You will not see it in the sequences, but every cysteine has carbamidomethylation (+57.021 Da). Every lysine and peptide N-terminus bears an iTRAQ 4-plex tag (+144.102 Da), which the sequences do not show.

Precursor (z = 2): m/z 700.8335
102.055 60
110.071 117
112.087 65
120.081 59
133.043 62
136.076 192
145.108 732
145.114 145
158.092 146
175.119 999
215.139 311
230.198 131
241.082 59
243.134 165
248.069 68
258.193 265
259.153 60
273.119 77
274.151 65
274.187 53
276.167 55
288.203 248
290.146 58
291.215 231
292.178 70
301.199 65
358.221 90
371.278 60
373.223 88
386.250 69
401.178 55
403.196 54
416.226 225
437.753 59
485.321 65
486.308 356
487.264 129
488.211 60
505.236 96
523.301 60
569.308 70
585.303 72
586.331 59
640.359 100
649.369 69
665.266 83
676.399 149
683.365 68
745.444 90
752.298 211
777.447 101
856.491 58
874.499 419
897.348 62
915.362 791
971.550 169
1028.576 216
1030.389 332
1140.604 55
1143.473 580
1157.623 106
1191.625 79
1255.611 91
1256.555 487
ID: ILDYSCSQDR - firm
Mods: only the fixed ones | Precursor error: +0.1 ppm | Intensity explained: 53% | Precursor neutral mass: 1399.652 Da | Residues whose order the peaks leave open: S7-Q8
Peak annotations: 175.119 y1, 290.146 y2, 505.236 y4, 665.266 y5, 752.298 y6, 915.362 y7, 1030.389 y8, 1143.473 y9, 258.193 b1, 371.278 b2, 486.308 b3, 649.369 b4, 158.092 y1-NH3, 273.119 y2-NH3, 401.178 y3-NH3, 488.211 y4-NH3, 897.348 y7-H2O, 230.198 a1, 248.069 SC internal, 112.087 R-NH3 immonium, 133.043 C(cam) immonium, 136.076 Y immonium, 145.108 cleaved tag

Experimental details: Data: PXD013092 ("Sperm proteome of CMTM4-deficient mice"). Organism(s): Mus musculus. Sample details: material: sperm; itraq mix: Cmtm4 knockout and wild type. Protease for the digest: trypsin. Measurements were performed with Q Exactive as the instrument.